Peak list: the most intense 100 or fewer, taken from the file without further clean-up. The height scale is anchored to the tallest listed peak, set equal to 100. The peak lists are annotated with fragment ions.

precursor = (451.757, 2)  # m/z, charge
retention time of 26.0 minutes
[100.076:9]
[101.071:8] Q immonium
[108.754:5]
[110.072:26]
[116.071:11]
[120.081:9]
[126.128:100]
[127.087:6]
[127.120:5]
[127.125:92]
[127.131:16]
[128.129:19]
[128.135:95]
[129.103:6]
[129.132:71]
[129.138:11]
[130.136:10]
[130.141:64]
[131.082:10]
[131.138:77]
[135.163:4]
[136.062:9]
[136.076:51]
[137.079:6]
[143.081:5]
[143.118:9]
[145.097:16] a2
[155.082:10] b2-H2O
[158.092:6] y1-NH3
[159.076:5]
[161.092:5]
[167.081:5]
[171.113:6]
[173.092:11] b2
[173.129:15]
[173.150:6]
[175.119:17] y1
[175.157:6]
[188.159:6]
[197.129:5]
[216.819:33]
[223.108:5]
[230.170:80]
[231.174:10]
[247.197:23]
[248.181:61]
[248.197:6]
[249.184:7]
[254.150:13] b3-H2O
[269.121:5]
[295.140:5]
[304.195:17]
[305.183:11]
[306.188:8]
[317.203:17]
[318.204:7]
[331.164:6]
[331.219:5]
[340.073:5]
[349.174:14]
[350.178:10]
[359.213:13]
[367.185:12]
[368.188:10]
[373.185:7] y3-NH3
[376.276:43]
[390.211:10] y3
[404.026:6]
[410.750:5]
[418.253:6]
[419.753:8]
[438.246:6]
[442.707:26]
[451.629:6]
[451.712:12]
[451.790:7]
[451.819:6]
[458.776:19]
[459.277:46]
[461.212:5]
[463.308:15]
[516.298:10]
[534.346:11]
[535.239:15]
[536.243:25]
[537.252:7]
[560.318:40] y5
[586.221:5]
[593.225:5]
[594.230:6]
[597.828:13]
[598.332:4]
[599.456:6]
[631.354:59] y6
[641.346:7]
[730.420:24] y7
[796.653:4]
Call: ATVAGISQR (0.90)
Modified residues: none; Calculated mass: 901.4981 Da; Share of listed intensity explained: 13%; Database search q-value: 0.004; Taxon: Homo sapiens

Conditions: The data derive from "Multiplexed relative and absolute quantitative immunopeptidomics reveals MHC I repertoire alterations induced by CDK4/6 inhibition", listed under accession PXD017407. Species of origin: Homo sapiens. The sample: strain: SK-MEL-28; material: cultured cells; extract: MHC class I immunoprecipitated peptides. The samples were not digested with a protease. Fragmentation was carried out by HCD, with Q Exactive HF as the instrument.